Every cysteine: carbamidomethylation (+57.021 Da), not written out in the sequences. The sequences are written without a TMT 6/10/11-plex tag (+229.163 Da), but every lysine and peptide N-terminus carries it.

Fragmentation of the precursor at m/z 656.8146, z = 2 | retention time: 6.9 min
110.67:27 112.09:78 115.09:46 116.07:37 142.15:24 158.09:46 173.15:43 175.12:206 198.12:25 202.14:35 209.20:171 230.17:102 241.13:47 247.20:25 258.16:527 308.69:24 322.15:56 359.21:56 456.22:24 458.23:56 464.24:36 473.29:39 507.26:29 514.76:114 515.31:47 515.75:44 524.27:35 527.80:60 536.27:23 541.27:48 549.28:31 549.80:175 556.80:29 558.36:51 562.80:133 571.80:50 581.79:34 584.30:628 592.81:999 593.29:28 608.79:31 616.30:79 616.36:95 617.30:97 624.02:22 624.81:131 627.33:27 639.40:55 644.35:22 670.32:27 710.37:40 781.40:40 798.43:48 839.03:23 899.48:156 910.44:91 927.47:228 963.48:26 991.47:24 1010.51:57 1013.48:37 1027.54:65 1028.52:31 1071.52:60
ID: EREM(+15.99)AEM(+15.99)R (confidence 90%)
Precursor error: +2.5 ppm
Cleavages seen: 5 of 7
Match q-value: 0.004
Protein: Prelamin-A/C (LMNA, P02545)
Protein positions: 342-349
Peaks accounted for: 175.12 = y1; 322.15 = y2; 359.21 = b1; 515.31 = b2; 644.35 = b3; 991.47 = b6; 158.09 = y1-NH3; 258.16 = y2-CH4SO; 458.23 = y4-CH4SO; 627.33 = b3-NH3; 798.43 = b5-CH4SO; 927.47 = b6-CH4SO; 616.36 = a3; 963.48 = a6; 624.81 = prec-CH4SO++; 112.09 = Imm-R-NH3; 230.17 = cleaved tag

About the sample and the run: Species of origin: Homo sapiens. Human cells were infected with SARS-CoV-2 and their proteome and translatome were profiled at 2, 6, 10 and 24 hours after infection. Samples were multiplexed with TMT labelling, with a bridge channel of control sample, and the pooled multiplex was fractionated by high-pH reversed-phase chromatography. Conditions of this sample: run type: fraction series; material: cells; fraction: 1. Peptides were produced with trypsin as the protease. Fragmentation was carried out by HCD, with Q Exactive HF as the instrument.